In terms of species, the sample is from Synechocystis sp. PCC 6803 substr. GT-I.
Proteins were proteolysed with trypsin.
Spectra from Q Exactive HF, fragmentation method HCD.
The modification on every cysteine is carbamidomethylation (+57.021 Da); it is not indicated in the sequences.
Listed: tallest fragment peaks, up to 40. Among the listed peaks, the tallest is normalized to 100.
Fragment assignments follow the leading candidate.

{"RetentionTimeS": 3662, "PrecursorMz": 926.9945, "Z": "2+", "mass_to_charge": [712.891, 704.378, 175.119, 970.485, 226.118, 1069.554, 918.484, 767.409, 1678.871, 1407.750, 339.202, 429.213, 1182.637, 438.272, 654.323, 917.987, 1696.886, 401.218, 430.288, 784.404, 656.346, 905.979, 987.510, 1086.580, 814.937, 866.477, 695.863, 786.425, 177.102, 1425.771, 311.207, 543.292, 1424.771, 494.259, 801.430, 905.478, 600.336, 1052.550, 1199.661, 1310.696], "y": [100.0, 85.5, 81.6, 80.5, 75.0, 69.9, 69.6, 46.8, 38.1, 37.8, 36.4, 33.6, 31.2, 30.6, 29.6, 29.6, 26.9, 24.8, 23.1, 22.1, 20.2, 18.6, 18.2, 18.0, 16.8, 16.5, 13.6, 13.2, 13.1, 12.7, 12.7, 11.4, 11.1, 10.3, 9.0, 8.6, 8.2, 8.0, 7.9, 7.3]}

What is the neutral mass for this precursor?
The m/z less the proton mass (1.00728), all multiplied by 2, is 1851.974 Da.

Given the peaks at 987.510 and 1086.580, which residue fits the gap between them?
The residue matching the gap of 99.070 is valine (V), residue mass 99.068.

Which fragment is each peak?
y1 +R at 175.119 | y3 +VR at 430.288 | y6 +QNE at 801.430 | y7 +W at 987.510 | y7²⁺ at 494.259 | y8 +V at 1086.580 | y9 +I at 1199.661 | y9²⁺ at 600.336 | y11 +PQ at 1424.771 | y11²⁺ at 712.891 | y12²⁺ +F at 786.425 | y13²⁺ +G at 814.937 | b4 at 429.213 | b6 +PQ at 654.323 | b7 +I at 767.409 | b8 +V at 866.477 | b9 +W at 1052.550 | b14 at 1678.871 | y5-NH3 at 656.346 | y6-NH3 at 784.404 | y7-NH3 at 970.485 | y8-NH3 at 1069.554 | y9-NH3 at 1182.637 | y10-NH3 at 1310.696 | y11-NH3 at 1407.750 | y11-NH3²⁺ at 704.378 | a4 at 401.218 | prec-H2O²⁺ at 917.987 | prec-NH3²⁺ at 918.484 | int PQ at 226.118 | int PQI at 339.202 | int PQIV at 438.272 | y11 M+1 at 1425.771

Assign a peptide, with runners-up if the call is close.
  (-17.03)-QLGFPQIVWQNEVRR	99%

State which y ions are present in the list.
y1, y3, y6, y7, y8, y9, y11, y12 and y13.

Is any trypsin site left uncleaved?
Yes, 1; the enzyme did not cut after R14.